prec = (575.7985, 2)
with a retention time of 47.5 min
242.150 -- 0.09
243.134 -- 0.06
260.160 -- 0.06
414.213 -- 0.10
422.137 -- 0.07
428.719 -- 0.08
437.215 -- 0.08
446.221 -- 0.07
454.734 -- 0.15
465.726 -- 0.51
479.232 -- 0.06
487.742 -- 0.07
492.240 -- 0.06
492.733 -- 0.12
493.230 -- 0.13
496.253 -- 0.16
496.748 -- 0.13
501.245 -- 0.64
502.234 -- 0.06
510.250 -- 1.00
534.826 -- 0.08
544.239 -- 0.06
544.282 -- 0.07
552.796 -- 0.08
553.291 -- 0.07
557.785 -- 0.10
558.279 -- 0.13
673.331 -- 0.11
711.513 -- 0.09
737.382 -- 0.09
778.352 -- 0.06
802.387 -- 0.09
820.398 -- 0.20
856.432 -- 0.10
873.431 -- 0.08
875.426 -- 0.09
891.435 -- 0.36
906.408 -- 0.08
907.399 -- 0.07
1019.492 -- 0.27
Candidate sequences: {"IYHTGTFAQI": "99%"}
PTMs: none
Elemental formula: C54H79N13O15
Calculated monoisotopic mass: 1149.5819 Da
Precursor mass error: +0.5 ppm
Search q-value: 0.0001
Order not shown by the fragments: I1-H3, T4-T6
Ion assignments:
510.250	b9^2+
501.245	b9-H2O^2+
891.435	b8
1019.492	b9
820.398	b7
673.331	b6
856.432	y8-H2O
414.213	b3
802.387	b7-H2O
242.150	y2-H2O
737.382	y7
437.215	b8-H2O^2+
428.719	y8-H2O^2+
873.431	b8-H2O
446.221	b8^2+
243.134	y2-NH3
260.160	y2

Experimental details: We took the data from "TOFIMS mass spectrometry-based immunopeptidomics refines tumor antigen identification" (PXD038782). The sample derives from Homo sapiens. The sample: extract: HLA ligand immunoaffinity purification; method: Orbitrap Fusion Lumos DDA. The peptides were analyzed without enzymatic digestion. Dissociation method: CID.